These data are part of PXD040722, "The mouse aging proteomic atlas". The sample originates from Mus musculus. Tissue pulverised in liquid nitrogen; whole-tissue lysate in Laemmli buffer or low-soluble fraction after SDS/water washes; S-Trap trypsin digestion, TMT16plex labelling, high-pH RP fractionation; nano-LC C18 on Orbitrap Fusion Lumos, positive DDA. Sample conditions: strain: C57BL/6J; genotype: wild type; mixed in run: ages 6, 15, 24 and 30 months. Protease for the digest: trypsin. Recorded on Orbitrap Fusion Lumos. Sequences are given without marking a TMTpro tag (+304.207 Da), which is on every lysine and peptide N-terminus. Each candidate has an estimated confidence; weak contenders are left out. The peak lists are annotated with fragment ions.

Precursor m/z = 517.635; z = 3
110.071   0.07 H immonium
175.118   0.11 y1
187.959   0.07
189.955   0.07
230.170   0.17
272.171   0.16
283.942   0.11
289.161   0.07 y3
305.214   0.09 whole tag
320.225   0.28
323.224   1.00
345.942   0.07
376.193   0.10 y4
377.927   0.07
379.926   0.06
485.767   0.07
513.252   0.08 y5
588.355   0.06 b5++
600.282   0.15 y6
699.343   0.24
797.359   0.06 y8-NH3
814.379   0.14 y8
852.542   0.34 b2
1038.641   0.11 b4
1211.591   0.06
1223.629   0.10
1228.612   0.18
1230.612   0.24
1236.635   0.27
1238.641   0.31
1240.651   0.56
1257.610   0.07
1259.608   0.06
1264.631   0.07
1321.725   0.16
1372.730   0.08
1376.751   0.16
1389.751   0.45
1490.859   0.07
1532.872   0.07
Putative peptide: KDVSHSGGR [very strong, 99%]
Calculated mass: 1549.8822 Da; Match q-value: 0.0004; Taxon: Mus musculus; Precursor neutral mass: 1549.883 Da